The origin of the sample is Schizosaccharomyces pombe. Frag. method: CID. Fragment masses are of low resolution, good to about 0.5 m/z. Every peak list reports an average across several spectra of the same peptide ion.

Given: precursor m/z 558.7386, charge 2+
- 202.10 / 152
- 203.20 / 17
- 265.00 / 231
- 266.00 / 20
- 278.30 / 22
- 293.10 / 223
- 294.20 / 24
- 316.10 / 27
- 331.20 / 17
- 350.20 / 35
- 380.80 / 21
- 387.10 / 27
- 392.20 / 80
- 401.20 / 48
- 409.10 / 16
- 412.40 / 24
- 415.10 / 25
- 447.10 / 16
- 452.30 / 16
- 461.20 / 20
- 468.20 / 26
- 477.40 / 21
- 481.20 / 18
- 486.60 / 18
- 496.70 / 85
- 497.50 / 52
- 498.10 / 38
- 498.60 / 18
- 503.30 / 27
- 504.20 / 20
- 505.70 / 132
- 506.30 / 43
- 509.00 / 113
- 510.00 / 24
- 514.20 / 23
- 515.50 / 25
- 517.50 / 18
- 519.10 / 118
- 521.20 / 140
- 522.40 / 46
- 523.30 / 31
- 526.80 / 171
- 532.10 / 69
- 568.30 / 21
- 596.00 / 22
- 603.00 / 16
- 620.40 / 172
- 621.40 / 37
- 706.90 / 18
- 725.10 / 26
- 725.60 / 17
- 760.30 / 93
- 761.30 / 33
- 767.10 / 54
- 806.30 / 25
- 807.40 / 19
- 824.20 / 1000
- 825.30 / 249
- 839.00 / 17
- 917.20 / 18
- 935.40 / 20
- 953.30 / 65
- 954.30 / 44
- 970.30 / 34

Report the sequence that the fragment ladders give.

Precursor record: m/z 558.7386 | charge 2+ | neutral mass 1115.463 Da.

y ions in order from the C-terminus, measured from water plus a proton (19.018):
y2 278.30: +259.28 = a gap (could be C + R, or K/Q + M, in either order)
y3 392.20: +113.90 = N
y4 521.20: +129.00 = E
y5 620.40: +99.20 = V
y7 824.20: +203.80 = a gap (could be C + T, or F + G, or G + M(+15.99), in either order)
Remaining mass between the last y ion and MH+: 292.27 = a gap (could be E + Y, in either order)

b series (read from the N-terminus; start 1.007, a proton):
b2 293.10: +292.09 = a gap (could be E + Y, in either order)
b3 350.20: +57.10 = G
b? 970.30: +620.10 = a gap of unknown composition
Whole peptide (MH+, less water) minus the last b ion: 128.16 = K/Q

Given the precursor mass, the b ion at 350.20 and the y ion at 620.40 break bonds that are 146.88 apart: tentatively F, or M(+15.99)
Given the precursor mass, the b ion at 970.30 and the y ion at 278.30 break bonds that are 131.12 apart: M

Reading, N- to C-terminus: [292.09]G[146.88]VENM(K/Q) (unresolved stretches are given as masses).

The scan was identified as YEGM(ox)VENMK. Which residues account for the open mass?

292.09 = YE (calculated 292.106)
146.88 = M(ox) (calculated 147.035)
Peptide mass: 1115.463 Da (calculated).

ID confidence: confident, 99%
Labelled peaks: 265.00 is a2; 278.30 is y2; 293.10 is b2; 350.20 is b3; 392.20 is y3; 503.30 is y4-H2O; 521.20 is y4; 620.40 is y5; 621.40 is y5 13C; 806.30 is y7-H2O; 824.20 is y7; 825.30 is y7 13C; 970.30 is b8